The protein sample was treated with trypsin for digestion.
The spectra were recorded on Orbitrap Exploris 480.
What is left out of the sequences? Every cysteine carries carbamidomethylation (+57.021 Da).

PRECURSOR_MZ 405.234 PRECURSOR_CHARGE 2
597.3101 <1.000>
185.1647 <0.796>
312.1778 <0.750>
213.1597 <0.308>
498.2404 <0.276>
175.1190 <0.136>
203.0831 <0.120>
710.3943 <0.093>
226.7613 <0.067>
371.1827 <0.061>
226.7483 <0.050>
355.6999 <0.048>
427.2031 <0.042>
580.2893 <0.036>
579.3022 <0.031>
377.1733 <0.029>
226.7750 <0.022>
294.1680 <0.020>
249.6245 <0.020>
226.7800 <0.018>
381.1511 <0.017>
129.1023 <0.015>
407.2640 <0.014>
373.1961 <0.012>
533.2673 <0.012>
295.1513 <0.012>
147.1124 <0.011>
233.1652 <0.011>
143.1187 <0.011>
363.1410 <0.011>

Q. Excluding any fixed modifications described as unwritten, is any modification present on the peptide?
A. No, none.

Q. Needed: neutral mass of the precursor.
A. 808.453 Da, which is the difference m/z − 1.00728 multiplied by 2.

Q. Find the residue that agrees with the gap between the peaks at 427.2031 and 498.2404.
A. The residue matching the gap of 71.0373 is alanine (A), residue mass 71.0371.

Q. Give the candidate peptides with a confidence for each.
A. VIVADHR
How sure: secure, 99%

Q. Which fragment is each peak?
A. y1 at 175.1190, y2 at 312.1778, y3 at 427.2031, y4 at 498.2404, y4^2 at 249.6245, y5 at 597.3101, y6 at 710.3943, y6^2 at 355.6999, b2 at 213.1597, y2-18 at 294.1680, y2-17 at 295.1513, y5-18 at 579.3022, y5-17 at 580.2893, a2 at 185.1647